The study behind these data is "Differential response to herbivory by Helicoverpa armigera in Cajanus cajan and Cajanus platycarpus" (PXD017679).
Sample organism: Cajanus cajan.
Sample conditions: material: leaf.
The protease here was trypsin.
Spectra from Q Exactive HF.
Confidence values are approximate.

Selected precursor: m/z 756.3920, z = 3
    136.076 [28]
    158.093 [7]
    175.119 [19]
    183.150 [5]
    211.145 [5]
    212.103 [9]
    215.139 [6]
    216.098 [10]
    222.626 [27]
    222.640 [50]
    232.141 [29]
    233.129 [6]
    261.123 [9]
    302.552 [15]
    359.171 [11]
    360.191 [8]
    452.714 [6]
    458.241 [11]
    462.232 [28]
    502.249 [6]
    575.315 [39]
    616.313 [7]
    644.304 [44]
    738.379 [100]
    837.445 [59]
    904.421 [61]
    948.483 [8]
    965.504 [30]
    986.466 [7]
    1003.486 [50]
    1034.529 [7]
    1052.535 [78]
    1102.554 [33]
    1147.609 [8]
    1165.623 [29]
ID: NPFVGEPYVVLSQVYLTEGR (high)
Theoretical neutral mass: 2266.1634 Da | Error: -4.1 ppm | Intensity explained: 87% | Source protein: DUF6817 domain-containing protein (KK1_031838, A0A151RVK5) | Protein's organism: Cajanus cajan | Order not shown by the fragments: N1-P2, G5-E6, P7-Y8, T17-E18
Identified fragments:
* 175.119 = y1
* 232.141 = y2
* 462.232 = y4
* 575.315 = y5
* 738.379 = y6
* 837.445 = y7
* 965.504 = y8
* 1052.535 = y9
* 1165.623 = y10
* 212.103 = b2
* 359.171 = b3
* 458.241 = b4
* 644.304 = b6
* 904.421 = b8
* 1003.486 = b9
* 1102.554 = b10
* 158.093 = y1-NH3
* 948.483 = y8-NH3
* 1034.529 = y9-H2O
* 1147.609 = y10-H2O
* 986.466 = b9-NH3
* 616.313 = a6
* 215.139 = int LT
* 216.098 = int SQ
* 233.129 = int PY-CO
* 261.123 = int PY
* 360.191 = int PYV
* 136.076 = immonium Y